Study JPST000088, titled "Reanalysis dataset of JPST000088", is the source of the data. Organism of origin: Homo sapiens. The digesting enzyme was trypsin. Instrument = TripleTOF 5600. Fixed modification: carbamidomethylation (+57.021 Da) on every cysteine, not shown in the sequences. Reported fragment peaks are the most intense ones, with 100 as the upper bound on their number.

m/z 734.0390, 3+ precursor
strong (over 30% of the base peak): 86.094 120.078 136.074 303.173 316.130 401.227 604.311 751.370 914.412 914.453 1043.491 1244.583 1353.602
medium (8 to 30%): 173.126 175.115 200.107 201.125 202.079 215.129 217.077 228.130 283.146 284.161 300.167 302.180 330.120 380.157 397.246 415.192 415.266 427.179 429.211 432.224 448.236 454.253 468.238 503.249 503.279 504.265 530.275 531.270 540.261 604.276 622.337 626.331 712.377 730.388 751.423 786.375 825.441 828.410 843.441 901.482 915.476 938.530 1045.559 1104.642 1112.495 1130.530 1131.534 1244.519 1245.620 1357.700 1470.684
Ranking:
- TVTIWEIINSEYFTAEQR [99%]
Calculated mass: 2199.0848 Da
Share of listed intensity explained: 50%
Protein's organism: Homo sapiens
Neutral mass: 2199.095 Da
Ions assigned: 604.311 -> y5, 751.370 -> y6, 303.173 -> y2, 914.453 -> y7, 86.094 -> immonium L/I, 1043.491 -> y8, 316.130 -> int(WE), 1244.583 -> y10, 120.078 -> immonium F, 136.074 -> immonium Y, 284.161 -> b3-H2O, 825.441 -> b7-H2O, 201.125 -> b2, 503.249 -> y4, 173.126 -> a2, 432.224 -> y3, 712.377 -> b6-H2O, 730.388 -> b6, 415.266 -> b4, 415.192 -> y3-NH3, 302.180 -> b3, 1112.495 -> y9-H2O, 1130.530 -> y9, 397.246 -> b4-H2O, 938.530 -> b8-H2O